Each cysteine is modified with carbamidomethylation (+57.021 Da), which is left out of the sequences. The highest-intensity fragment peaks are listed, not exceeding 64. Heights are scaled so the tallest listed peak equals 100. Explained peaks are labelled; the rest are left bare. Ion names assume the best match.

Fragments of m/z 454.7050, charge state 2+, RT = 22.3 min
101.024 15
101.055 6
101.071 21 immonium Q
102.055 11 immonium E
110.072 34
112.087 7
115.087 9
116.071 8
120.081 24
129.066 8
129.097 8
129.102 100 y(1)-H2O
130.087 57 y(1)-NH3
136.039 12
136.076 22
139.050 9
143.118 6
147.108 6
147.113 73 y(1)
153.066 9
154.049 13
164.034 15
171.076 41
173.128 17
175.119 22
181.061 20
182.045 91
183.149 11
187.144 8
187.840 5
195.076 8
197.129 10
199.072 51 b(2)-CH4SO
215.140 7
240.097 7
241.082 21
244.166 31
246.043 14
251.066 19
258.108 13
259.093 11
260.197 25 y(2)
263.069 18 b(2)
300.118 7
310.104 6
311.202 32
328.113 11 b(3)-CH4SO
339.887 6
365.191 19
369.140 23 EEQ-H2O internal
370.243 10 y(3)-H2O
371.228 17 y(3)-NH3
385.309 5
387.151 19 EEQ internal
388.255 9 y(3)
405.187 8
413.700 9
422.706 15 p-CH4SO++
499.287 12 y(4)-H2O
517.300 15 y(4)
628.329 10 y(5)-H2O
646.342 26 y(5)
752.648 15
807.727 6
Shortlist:
1) DM[Oxidation]EEQIK (prob. 0.99)
PTMs: oxidation on M2
Molecular formula: C36H61N9O16S
Monoisotopic mass: 907.3957 Da
Matched intensity: 44%
Observed mass: 907.395 Da
Order not shown by the fragments: D1-M2

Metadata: Sample species: Macrostomum lignano. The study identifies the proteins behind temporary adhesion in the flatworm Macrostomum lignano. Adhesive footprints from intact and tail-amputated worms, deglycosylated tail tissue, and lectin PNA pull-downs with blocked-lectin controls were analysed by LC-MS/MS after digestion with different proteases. Experimental condition: strain: DV1. The digestion used trypsin. Spectra from Q Exactive, fragmentation method HCD.